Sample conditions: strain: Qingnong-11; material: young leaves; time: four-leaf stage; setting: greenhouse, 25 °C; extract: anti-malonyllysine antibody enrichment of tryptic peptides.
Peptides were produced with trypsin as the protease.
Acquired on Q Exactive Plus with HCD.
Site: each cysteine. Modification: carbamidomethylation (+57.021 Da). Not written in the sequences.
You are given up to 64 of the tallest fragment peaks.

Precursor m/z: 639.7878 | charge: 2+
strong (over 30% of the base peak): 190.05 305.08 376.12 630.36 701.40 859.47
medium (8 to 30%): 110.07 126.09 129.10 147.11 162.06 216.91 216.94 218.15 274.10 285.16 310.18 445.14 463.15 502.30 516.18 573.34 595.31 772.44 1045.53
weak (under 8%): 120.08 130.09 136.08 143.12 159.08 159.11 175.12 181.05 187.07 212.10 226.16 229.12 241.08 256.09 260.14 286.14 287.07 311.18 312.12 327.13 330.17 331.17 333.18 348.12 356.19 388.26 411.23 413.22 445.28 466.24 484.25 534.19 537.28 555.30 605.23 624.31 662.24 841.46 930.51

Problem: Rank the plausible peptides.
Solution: [+42.0106]-M[+15.9949]DASAAGAGGK[+86.0004]AK
Confidence: secure

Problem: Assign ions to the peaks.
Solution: 147.11 [y1], 218.15 [y2], 190.05 [b1], 305.08 [b2], 376.12 [b3], 463.15 [b4], 534.19 [b5], 605.23 [b6], 129.10 [y1-H2O], 130.09 [y1-NH3], 241.08 [b2-CH4SO], 287.07 [b2-H2O], 312.12 [b3-CH4SO], 445.14 [b4-H2O], 516.18 [b5-H2O], 162.06 [a1], 348.12 [a3], 256.09 [DAS-H2O internal], 274.10 [DAS internal]